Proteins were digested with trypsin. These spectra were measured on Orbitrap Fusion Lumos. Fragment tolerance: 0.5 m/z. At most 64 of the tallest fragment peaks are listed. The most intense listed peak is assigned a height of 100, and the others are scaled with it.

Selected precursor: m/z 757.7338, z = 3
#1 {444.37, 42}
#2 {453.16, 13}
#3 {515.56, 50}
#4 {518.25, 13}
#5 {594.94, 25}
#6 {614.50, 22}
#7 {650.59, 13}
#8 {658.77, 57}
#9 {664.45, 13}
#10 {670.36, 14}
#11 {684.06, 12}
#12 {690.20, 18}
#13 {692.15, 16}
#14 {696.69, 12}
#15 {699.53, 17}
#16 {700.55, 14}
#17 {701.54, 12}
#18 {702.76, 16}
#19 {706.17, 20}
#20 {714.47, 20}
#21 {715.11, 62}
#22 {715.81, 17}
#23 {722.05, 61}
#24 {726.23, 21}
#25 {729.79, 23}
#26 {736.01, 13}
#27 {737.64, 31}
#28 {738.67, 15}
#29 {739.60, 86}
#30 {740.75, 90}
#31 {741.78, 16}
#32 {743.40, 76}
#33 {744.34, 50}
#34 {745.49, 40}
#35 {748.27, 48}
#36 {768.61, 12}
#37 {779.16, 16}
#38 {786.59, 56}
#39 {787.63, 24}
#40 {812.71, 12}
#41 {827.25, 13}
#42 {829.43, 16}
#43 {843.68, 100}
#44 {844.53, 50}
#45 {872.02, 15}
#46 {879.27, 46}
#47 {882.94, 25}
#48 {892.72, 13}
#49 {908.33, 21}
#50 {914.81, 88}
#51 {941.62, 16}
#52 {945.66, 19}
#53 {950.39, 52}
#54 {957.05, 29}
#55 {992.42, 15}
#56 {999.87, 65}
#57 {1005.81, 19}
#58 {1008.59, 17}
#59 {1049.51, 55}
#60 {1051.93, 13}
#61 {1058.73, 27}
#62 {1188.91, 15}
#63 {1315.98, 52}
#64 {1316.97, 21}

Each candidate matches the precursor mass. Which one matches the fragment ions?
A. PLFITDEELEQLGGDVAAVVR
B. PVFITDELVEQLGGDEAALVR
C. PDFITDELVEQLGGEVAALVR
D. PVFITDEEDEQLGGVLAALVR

A fits best.

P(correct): 99%
Fragment ions: 444.37: y4; 515.56: y5; 614.50: y6; 786.59: y8; 843.68: y9; 945.66: b8; 1058.73: b9; 658.77: b11^2; 715.11: b12^2; 743.40: b13^2; 879.27: b16^2; 914.81: b17^2; 950.39: b18^2; 999.87: b19^2; 1049.51: b20^2; 768.61: y8-18; 706.17: b12-18^2; 787.63: y8 isotope; 844.53: y9 isotope